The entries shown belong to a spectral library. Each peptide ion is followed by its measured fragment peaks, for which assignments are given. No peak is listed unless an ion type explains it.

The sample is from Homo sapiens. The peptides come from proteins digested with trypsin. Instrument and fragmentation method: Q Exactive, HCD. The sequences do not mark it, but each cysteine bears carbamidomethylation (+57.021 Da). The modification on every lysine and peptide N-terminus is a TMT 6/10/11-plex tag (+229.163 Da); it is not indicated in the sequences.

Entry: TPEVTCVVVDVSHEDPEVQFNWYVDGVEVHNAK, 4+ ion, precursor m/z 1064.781
101.071 = 13 = Imm-Q | 110.072 = 100 = Imm-H | 120.081 = 30 = Imm-F | 133.043 = 11 = Imm-C(cam) | 136.076 = 30 = Imm-Y |
159.092 = 90 = Imm-W | 199.108 = 10 = internal PE-CO | 225.098 = 13 = internal SH | 227.102 = 31 = internal PE | 228.134 = 8 = internal VQ |
230.170 = 51 = whole tag | 237.134 = 9 = internal VH | 252.109 = 9 = internal HN | 262.118 = 9 = internal FN | 267.108 = 7 = internal HE |
272.124 = 9 = internal VDG | 303.223 = 20 = a1 | 326.170 = 13 = internal PEV | 331.217 = 47 = b1 | 342.129 = 7 = internal EDP |
349.710 = 37 = y4++ | 376.275 = 37 = y1 | 382.135 = 18 = internal HED | 399.244 = 10 = y5++ | 447.312 = 56 = y2 |
454.231 = 9 = internal PEVQ | 464.193 = 8 = internal NWY | 469.167 = 14 = internal SHED | 541.811 = 17 = y8++ | 557.313 = 21 = b3 |
561.355 = 78 = y3 | 599.325 = 8 = y9++ | 656.381 = 19 = b4 | 698.414 = 62 = y4 | 757.426 = 10 = b5 |
797.481 = 25 = y5 | 891.445 = 8 = b14++ | 891.949 = 10 = b14++ M+1 | 917.460 = 20 = b6 | 926.524 = 22 = y6 |
948.961 = 33 = b15++ | 1016.529 = 25 = b7 | 1062.012 = 22 = b17++ | 1082.612 = 17 = y8 | 1111.546 = 12 = b18++ |
1115.592 = 12 = b8 | 1175.574 = 12 = b19++ | 1197.642 = 14 = y9 | 1296.706 = 7 = y10 | 1329.691 = 14 = b10
Assignment confidence: firm, 99%